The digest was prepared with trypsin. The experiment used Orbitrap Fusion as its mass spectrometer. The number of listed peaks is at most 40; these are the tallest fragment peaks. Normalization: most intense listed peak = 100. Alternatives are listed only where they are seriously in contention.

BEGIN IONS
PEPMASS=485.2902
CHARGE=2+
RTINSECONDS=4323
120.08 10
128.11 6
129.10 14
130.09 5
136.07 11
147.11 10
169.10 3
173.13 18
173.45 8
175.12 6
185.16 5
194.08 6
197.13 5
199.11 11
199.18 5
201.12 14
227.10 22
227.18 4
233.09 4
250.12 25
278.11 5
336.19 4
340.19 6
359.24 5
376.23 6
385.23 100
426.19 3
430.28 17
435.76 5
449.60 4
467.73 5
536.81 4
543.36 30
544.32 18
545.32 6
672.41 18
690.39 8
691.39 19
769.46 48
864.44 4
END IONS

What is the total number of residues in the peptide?
Its length is 9 residues.

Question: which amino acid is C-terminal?
Arginine (R).

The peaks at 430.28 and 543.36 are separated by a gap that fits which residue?
The interval measures 113.08 and matches leucine or isoleucine (L/I), residue mass 113.08.

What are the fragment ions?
{"173.13": "a2+", "175.12": "y1+", "199.11": "int. TP", "201.12": "b2+", "227.10": "int. PE", "340.19": "int. PEI", "359.24": "y3+", "376.23": "y7-H2O++", "385.23": "y7++", "430.28": "y4+", "435.76": "y8++", "543.36": "y5+", "672.41": "y6+", "769.46": "y7+"}

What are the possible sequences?
VTPEIAAIR
Confidence in the match: secure, 99%
Not ruled out: none found

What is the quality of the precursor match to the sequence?
The computed m/z is 485.2900; the error is therefore +0.4 ppm.